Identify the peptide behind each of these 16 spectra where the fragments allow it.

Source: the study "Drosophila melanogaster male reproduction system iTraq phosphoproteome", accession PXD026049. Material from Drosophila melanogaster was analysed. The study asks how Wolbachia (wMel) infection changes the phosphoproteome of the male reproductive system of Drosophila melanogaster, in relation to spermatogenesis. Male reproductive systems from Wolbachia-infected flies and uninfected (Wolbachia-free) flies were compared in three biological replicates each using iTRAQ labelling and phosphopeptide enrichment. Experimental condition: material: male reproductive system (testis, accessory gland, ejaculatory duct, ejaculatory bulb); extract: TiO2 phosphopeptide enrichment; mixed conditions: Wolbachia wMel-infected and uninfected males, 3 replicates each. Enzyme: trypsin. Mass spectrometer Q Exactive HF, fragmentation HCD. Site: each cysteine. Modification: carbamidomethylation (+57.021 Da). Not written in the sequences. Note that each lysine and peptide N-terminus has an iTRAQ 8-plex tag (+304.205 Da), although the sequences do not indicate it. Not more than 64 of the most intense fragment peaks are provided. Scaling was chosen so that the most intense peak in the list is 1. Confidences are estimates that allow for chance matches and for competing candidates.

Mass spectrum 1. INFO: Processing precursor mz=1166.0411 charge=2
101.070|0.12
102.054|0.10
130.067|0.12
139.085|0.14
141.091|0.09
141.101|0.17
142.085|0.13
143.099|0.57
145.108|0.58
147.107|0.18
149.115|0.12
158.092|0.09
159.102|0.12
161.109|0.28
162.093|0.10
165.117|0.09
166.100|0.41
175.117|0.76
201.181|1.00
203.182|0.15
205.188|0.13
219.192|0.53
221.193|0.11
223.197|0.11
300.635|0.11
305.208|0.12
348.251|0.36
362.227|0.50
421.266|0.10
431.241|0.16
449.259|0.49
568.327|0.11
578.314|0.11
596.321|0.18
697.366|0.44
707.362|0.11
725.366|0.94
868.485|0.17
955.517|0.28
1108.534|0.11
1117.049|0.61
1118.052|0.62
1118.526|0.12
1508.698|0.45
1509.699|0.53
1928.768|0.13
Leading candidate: GSFEPS(+79.97)EEESPLQVQQR (85%) / GSFEPSEEES(+79.97)PLQVQQR (5%)
The peaks do not settle the modification site.
Modified residues: phosphorylation on S6
Cleavages seen: 7 of 16
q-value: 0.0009
Fragment assignments, taking the likeliest candidate: 101.07 -> immonium Q | 102.05 -> immonium E | 158.09 -> y1-NH3 | 175.12 -> y1 | 305.21 -> tag ion | 362.23 -> b1 | 421.27 -> a2 | 449.26 -> b2 | 568.33 -> a3 | 578.31 -> b3-H2O | 596.32 -> b3 | 707.36 -> b4-H2O | 725.37 -> b4 | 868.49 -> y7 | 955.52 -> y8 | 1117.05 -> precursor-H3PO4²⁺ | 1508.70 -> y13-H3PO4 | 1509.70 -> y13-H3PO4+i

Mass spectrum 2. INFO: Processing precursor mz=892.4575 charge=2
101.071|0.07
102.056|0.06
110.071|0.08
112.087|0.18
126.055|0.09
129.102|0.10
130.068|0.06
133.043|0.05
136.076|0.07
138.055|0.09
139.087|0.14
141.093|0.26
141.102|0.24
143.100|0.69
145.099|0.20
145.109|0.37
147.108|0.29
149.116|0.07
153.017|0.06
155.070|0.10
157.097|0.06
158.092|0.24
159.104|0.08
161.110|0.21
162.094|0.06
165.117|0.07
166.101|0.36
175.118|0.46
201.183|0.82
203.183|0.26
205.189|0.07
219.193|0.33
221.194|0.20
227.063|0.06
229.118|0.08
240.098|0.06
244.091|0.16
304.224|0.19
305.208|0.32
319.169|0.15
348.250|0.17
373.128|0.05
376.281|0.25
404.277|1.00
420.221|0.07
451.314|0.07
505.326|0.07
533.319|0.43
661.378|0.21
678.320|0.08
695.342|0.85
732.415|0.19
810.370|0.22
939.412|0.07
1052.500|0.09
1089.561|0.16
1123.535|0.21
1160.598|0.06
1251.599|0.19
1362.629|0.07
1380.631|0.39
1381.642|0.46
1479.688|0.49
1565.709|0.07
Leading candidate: VEQALEDQFTSGR (99%)
Modified residues: only the fixed ones
Cleavages seen: 10 of 12
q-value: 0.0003
Fragment assignments: 101.07 -> immonium Q | 102.06 -> immonium E | 112.09 -> immonium R-NH3 | 158.09 -> y1-NH3 | 175.12 -> y1 | 244.09 -> internal DQ | 305.21 -> tag ion | 319.17 -> y3 | 376.28 -> a1 | 404.28 -> b1 | 420.22 -> y4 | 505.33 -> a2 | 533.32 -> b2 | 661.38 -> b3 | 678.32 -> y6-NH3 | 695.34 -> y6 | 732.42 -> b4 | 810.37 -> y7 | 939.41 -> y8 | 1052.50 -> y9 | 1089.56 -> b7 | 1123.54 -> y10 | 1251.60 -> y11 | 1362.63 -> y12-H2O | 1380.63 -> y12 | 1381.64 -> y12+i

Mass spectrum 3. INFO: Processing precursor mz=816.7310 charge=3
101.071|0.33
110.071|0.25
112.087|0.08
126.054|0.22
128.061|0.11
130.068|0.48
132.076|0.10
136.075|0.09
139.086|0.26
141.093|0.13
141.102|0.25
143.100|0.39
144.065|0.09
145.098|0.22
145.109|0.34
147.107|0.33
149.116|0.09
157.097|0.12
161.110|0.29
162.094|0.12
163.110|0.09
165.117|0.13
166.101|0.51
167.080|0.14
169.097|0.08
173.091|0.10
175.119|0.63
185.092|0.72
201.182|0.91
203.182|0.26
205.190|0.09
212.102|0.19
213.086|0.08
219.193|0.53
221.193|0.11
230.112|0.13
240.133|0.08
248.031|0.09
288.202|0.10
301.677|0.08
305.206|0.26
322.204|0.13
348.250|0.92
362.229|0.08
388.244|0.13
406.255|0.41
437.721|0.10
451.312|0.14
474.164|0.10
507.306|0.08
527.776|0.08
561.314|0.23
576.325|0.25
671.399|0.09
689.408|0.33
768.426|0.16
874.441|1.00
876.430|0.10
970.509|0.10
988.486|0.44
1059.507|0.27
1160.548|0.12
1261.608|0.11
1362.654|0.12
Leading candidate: TTS(+79.97)IGNQTTTANPSECIIR (95%)
Modified residues: phosphorylation on S3
Cleavages seen: 11 of 18
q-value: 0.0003
Fragment assignments: 101.07 -> immonium Q | 112.09 -> immonium R-NH3 | 175.12 -> y1 | 288.20 -> y2 | 406.26 -> b1 | 437.72 -> y7²⁺ | 474.16 -> internal PSEC | 507.31 -> b2 | 561.31 -> y4 | 576.33 -> b3-H3PO4 | 689.41 -> b4-H3PO4 | 874.44 -> y7 | 988.49 -> y8 | 1059.51 -> y9 | 1160.55 -> y10 | 1261.61 -> y11 | 1362.65 -> y12

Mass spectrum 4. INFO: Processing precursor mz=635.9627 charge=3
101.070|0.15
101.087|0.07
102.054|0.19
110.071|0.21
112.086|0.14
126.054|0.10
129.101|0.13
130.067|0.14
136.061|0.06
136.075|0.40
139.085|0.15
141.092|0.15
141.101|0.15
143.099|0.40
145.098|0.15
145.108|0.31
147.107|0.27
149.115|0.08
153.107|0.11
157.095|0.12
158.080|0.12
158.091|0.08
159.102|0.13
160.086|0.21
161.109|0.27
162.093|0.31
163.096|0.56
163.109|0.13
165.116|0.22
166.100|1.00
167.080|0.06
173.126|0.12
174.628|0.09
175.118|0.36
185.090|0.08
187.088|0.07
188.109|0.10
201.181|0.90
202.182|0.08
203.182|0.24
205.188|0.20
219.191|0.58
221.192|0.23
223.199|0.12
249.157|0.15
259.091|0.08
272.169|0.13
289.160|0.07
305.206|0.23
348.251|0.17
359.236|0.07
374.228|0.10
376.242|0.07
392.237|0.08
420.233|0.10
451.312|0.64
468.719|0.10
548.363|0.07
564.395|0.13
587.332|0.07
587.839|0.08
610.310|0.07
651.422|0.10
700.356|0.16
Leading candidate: SSMS(+79.97)DSM(+15.99)ESLK (45%) / SSMSDS(+79.97)M(+15.99)ESLK (35%)
The peaks do not settle the modification site.
Fragment assignments, taking the likeliest candidate: 102.05 -> immonium E | 305.21 -> tag ion | 392.24 -> b1 | 451.31 -> y1 | 564.40 -> y2 | 610.31 -> b3 | 651.42 -> y3

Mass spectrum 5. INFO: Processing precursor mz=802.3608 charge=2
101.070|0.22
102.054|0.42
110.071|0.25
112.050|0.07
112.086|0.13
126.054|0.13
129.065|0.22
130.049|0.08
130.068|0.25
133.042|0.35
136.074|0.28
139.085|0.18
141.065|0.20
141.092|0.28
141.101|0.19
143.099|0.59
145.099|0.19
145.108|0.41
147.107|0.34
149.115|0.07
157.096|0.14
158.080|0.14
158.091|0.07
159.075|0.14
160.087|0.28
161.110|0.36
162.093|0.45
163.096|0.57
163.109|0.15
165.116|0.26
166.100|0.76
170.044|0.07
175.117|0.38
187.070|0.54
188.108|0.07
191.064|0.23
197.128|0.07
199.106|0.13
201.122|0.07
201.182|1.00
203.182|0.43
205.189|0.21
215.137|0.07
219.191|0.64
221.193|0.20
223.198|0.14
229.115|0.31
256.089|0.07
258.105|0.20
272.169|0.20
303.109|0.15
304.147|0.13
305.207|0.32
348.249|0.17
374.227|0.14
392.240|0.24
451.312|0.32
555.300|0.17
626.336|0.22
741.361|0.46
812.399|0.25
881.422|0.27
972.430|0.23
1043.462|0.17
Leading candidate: SYADACAAGELDG (90%)
Modified residues: only the fixed ones
Cleavages seen: 9 of 12
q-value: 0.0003
Fragment assignments: 102.05 -> immonium E | 133.04 -> immonium C(cam) | 136.07 -> immonium Y | 191.06 -> y2 | 304.15 -> y3 | 305.21 -> tag ion | 392.24 -> b1 | 555.30 -> b2 | 626.34 -> b3 | 741.36 -> b4 | 812.40 -> b5 | 972.43 -> b6 | 1043.46 -> b7

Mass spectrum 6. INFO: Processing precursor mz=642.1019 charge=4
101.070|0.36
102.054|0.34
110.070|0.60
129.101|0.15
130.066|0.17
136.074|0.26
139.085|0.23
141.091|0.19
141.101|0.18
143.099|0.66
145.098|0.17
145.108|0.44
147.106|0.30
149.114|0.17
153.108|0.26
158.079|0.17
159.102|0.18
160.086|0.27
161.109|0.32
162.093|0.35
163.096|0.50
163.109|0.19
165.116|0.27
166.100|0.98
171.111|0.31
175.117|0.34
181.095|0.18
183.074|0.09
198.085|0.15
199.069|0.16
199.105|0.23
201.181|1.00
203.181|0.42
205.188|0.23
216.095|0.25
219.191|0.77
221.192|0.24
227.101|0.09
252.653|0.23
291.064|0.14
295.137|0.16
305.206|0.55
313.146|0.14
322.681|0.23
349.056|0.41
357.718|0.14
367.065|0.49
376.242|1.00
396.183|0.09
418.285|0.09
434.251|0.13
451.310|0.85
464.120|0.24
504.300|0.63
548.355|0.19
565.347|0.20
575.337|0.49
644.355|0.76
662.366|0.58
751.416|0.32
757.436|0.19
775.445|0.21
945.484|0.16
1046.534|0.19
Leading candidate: AQASLPTNTFAITGHGENK (90%)
Modified residues: only the fixed ones
Cleavages seen: 10 of 18
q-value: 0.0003
Fragment assignments: 101.07 -> immonium Q | 102.05 -> immonium E | 110.07 -> immonium H | 295.14 -> internal PTN-H2O | 305.21 -> tag ion | 313.15 -> internal PTN | 376.24 -> b1 | 451.31 -> y1 | 504.30 -> b2 | 565.35 -> y2 | 575.34 -> b3 | 644.36 -> b4-H2O | 662.37 -> b4 | 751.42 -> y4 | 757.44 -> b5-H2O | 775.45 -> b5 | 945.48 -> y6 | 1046.53 -> y7

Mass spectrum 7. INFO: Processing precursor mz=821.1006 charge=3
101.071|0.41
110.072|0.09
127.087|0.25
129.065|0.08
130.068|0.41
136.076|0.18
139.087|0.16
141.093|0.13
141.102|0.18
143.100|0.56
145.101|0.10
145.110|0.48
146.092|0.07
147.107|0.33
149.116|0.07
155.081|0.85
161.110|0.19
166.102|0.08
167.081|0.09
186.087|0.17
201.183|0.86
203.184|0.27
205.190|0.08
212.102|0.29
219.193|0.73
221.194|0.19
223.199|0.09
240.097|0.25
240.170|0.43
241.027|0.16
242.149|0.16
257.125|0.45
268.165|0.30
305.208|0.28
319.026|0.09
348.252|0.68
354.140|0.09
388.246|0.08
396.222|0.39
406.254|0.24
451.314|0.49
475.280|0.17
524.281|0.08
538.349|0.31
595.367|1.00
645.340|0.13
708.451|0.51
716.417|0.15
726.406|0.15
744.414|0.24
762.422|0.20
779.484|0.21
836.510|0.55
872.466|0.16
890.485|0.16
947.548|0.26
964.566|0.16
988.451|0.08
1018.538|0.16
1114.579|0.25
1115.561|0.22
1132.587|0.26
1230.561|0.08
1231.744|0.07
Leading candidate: TSST(+79.97)VQQNPGIQGALGSK (50%) / TSS(+79.97)TVQQNPGIQGALGSK (30%) / TS(+79.97)STVQQNPGIQGALGSK (15%)
The peaks do not settle the modification site.
Fragment assignments, taking the likeliest candidate: 101.07 -> immonium Q | 242.15 -> internal GAL | 257.13 -> internal QGA | 268.17 -> internal PGI | 305.21 -> tag ion | 396.22 -> internal PGIQ | 406.25 -> b1 | 451.31 -> y1 | 475.28 -> b2-H2O | 524.28 -> internal PGIQGA | 538.35 -> y2 | 595.37 -> y3 | 708.45 -> y4 | 762.42 -> b5-H3PO4 | 779.48 -> y5 | 836.51 -> y6 | 890.49 -> b6-H3PO4 | 947.55 -> y7-NH3 | 964.57 -> y7 | 988.45 -> b6 | 1018.54 -> b7-H3PO4 | 1132.59 -> b8-H3PO4 | 1230.56 -> b8

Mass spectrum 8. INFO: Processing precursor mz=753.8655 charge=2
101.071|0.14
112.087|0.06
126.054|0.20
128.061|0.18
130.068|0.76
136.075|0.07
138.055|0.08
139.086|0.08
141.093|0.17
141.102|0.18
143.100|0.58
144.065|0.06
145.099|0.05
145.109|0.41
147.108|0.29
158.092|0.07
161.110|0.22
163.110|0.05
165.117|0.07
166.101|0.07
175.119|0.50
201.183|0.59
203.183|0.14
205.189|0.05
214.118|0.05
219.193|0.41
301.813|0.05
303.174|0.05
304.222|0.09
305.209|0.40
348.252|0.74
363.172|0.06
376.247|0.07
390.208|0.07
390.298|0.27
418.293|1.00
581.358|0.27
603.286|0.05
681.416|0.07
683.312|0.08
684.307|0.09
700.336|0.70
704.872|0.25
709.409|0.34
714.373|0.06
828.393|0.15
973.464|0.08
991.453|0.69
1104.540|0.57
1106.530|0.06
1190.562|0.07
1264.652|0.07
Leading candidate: IYQPS(+79.97)GSSQR (60%) / IYQPSGS(+79.97)SQR (35%)
The peaks do not settle the modification site.
Fragment assignments, taking the likeliest candidate: 101.07 -> immonium Q | 112.09 -> immonium R-NH3 | 136.08 -> immonium Y | 158.09 -> y1-NH3 | 175.12 -> y1 | 303.17 -> y2 | 305.21 -> tag ion | 390.21 -> y3 | 390.30 -> a1 | 418.29 -> b1 | 581.36 -> b2 | 603.29 -> y6-H3PO4 | 681.42 -> a3 | 700.34 -> y7-H3PO4 | 704.87 -> precursor-H3PO4²⁺ | 709.41 -> b3 | 828.39 -> y8-H3PO4 | 973.46 -> b5 | 991.45 -> y9-H3PO4

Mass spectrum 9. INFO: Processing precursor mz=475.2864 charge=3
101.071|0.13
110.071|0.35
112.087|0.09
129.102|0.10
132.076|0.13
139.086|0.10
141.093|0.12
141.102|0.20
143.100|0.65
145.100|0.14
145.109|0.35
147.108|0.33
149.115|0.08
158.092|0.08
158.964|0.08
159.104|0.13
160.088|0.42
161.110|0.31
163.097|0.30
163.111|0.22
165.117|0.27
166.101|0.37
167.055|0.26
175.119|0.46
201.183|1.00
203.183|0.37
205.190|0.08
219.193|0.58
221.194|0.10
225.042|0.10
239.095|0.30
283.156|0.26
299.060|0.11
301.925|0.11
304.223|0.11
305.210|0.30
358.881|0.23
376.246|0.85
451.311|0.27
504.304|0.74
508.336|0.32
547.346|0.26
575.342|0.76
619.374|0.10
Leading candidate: AAGAVNQGK (98%)
Modified residues: only the fixed ones
Cleavages seen: 5 of 8
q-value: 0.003
Fragment assignments: 101.07 -> immonium Q | 305.21 -> tag ion | 376.25 -> b1 | 451.31 -> y1 | 504.30 -> b3 | 508.34 -> y2 | 547.35 -> a4 | 575.34 -> b4

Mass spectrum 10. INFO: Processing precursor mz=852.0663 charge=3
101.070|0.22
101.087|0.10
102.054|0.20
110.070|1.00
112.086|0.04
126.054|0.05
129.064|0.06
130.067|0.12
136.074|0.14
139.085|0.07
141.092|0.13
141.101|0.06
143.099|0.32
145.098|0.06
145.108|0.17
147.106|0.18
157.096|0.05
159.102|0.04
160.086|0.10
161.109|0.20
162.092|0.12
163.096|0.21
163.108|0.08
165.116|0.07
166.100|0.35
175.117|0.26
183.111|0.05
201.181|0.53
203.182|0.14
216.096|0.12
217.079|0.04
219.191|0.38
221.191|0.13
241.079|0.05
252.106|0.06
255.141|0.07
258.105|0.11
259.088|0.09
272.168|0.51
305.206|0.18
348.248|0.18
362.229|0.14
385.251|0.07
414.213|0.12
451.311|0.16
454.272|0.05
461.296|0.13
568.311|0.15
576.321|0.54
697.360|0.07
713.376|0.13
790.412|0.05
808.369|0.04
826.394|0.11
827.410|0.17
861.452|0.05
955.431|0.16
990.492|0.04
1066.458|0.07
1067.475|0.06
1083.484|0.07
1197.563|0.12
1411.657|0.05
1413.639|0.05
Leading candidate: GVDHNFATNLQEEENS(+79.97)LPR (99%)
Modified residues: phosphorylation on S16
Cleavages seen: 8 of 18
Fragment assignments: 101.07 -> immonium Q | 102.05 -> immonium E | 110.07 -> immonium H | 112.09 -> immonium R-NH3 | 175.12 -> y1 | 255.14 -> y2-NH3 | 272.17 -> y2 | 305.21 -> tag ion | 362.23 -> b1 | 385.25 -> y3 | 414.21 -> b5²⁺ | 454.27 -> y4-H3PO4 | 461.30 -> b2 | 568.31 -> y5-H3PO4 | 576.32 -> b3 | 713.38 -> b4 | 826.39 -> y7-H3PO4 | 955.43 -> y8-H3PO4 | 1083.48 -> y9-H3PO4 | 1411.66 -> y12-H3PO4

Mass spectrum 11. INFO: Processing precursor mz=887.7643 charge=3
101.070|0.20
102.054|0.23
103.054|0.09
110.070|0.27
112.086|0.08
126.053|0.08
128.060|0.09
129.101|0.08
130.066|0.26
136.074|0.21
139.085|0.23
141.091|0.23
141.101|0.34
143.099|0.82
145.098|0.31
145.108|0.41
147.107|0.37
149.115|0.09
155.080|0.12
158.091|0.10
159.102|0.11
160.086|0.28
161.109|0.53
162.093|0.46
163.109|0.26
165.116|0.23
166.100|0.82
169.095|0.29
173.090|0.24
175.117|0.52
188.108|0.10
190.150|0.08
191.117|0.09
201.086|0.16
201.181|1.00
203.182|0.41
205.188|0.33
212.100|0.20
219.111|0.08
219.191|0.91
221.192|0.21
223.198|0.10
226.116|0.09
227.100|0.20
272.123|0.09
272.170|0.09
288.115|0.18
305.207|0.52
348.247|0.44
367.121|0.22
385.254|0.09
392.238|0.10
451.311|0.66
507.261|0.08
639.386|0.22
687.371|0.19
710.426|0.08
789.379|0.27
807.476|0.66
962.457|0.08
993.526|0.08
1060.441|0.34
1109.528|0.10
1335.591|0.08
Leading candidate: SSTS(+79.97)TETFAEATADAPASTK (30%) / SST(+79.97)STETFAEATADAPASTK (25%) / SS(+79.97)TSTETFAEATADAPASTK (20%) / SSTST(+79.97)ETFAEATADAPASTK (15%)
The peaks do not settle the modification site.
Fragment assignments, taking the likeliest candidate: 102.05 -> immonium E | 305.21 -> tag ion | 392.24 -> b1 | 451.31 -> y1 | 639.39 -> y3 | 710.43 -> y4 | 807.48 -> y5 | 993.53 -> y7 | 1060.44 -> b7-H2O

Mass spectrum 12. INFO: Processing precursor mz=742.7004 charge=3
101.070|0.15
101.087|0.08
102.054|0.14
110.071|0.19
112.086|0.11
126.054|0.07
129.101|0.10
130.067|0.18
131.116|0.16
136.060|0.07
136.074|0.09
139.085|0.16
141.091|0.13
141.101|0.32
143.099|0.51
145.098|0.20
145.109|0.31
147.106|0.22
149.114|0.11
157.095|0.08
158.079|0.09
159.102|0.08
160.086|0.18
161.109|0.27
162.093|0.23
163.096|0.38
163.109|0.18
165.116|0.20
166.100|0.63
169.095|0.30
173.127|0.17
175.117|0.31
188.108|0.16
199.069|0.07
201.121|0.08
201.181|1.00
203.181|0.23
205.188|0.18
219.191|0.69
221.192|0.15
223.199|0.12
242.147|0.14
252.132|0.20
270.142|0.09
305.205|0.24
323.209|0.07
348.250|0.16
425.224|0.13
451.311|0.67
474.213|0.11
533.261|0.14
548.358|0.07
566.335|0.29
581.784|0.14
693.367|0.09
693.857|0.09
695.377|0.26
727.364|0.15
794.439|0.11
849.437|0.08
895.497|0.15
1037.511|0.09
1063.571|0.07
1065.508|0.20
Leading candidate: GRS(+79.97)FDSEPATVEDK (98%)
Modified residues: phosphorylation on S3
Cleavages seen: 7 of 13
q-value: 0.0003
Fragment assignments: 102.05 -> immonium E | 112.09 -> immonium R-NH3 | 305.21 -> tag ion | 425.22 -> b5-H3PO4²⁺ | 451.31 -> y1 | 474.21 -> b5²⁺ | 533.26 -> b7-H3PO4²⁺ | 566.34 -> y2 | 581.78 -> b8-H3PO4²⁺ | 695.38 -> y3 | 794.44 -> y4 | 849.44 -> b5-H3PO4 | 895.50 -> y5 | 1063.57 -> y7 | 1065.51 -> b7-H3PO4

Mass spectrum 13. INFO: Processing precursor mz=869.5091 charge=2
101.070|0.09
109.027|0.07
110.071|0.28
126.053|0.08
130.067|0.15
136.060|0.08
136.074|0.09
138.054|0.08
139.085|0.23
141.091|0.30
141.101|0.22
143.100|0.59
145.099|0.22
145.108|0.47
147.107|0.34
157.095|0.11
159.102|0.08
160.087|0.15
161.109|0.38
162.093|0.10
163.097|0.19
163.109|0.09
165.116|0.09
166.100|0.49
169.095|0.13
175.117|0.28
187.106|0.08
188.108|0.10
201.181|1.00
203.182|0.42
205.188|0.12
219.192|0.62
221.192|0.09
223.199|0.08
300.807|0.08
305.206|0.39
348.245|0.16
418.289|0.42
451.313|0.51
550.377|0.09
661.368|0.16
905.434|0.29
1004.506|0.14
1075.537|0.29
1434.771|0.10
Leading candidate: LQDEDVAIVK (99%)
Modified residues: only the fixed ones
Cleavages seen: 7 of 9
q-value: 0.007
Fragment assignments: 101.07 -> immonium Q | 305.21 -> tag ion | 418.29 -> b1 | 451.31 -> y1 | 550.38 -> y2 | 661.37 -> b3 | 905.43 -> b5 | 1004.51 -> b6 | 1075.54 -> b7

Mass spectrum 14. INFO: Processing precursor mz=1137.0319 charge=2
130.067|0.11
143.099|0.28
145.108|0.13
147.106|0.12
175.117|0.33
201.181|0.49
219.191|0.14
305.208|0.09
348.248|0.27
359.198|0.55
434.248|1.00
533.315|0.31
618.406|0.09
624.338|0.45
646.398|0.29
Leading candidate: EVLCEQCVTGAPVS(+79.97)PSR (90%)
Modified residues: phosphorylation on S14
Cleavages seen: 5 of 16
Fragment assignments: 175.12 -> y1 | 305.21 -> tag ion | 359.20 -> y3 | 434.25 -> b1 | 533.32 -> b2 | 618.41 -> a3 | 624.34 -> y6-H3PO4 | 646.40 -> b3

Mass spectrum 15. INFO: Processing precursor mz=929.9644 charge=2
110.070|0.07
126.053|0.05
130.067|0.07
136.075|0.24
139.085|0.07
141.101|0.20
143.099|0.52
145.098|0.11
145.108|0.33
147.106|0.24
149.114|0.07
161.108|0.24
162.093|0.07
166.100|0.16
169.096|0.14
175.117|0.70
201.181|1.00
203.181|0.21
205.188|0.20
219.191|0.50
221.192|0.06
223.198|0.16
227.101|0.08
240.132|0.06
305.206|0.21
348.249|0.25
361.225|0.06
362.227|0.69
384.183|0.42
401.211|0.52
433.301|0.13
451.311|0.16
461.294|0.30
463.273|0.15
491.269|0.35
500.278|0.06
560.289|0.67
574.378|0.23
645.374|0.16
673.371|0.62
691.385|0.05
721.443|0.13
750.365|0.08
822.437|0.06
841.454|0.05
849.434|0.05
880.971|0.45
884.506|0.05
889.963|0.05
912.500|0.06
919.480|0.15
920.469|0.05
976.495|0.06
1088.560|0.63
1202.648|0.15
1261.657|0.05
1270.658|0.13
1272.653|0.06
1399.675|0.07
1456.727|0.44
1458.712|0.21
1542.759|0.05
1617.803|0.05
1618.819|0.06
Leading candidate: GES(+79.97)LPAAVSYVPER (99%)
Modified residues: phosphorylation on S3
Cleavages seen: 9 of 13
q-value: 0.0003
Fragment assignments: 136.08 -> immonium Y | 141.10 -> internal PA-CO | 169.10 -> internal PA | 175.12 -> y1 | 227.10 -> internal PE | 240.13 -> internal PAA | 305.21 -> tag ion | 362.23 -> b1 | 384.18 -> y3-NH3 | 401.21 -> y3 | 463.27 -> a2 | 491.27 -> b2 | 500.28 -> y4 | 560.29 -> b3-H3PO4 | 673.37 -> b4-H3PO4 | 750.37 -> y6 | 841.45 -> b6-H3PO4 | 849.43 -> y7 | 880.97 -> precursor-H3PO4²⁺ | 912.50 -> b7-H3PO4 | 920.47 -> y8 | 1088.56 -> y10 | 1261.66 -> b10-H3PO4 | 1270.66 -> y12-H3PO4 | 1458.71 -> b11

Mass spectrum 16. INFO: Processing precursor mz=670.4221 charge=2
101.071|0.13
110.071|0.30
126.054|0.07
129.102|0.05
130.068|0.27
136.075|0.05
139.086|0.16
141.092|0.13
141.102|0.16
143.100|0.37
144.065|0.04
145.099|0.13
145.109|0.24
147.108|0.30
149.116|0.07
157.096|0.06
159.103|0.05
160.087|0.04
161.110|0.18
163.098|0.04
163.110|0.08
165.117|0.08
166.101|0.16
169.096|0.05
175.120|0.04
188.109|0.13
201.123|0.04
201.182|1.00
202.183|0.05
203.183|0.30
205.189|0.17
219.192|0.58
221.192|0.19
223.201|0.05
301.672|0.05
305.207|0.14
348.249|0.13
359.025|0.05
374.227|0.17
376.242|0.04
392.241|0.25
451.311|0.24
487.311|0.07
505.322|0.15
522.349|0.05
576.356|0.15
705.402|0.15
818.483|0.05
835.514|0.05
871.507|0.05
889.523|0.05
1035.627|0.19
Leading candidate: SIAEIAK (98%)
Modified residues: only the fixed ones
Cleavages seen: 6 of 6
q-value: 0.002
Fragment assignments: 305.21 -> tag ion | 374.23 -> y4-NH3²⁺ | 392.24 -> b1 | 451.31 -> y1 | 487.31 -> b2-H2O | 505.32 -> b2 | 522.35 -> y2 | 576.36 -> b3 | 705.40 -> b4 | 818.48 -> b5 | 835.51 -> y5 | 871.51 -> b6-H2O | 889.52 -> b6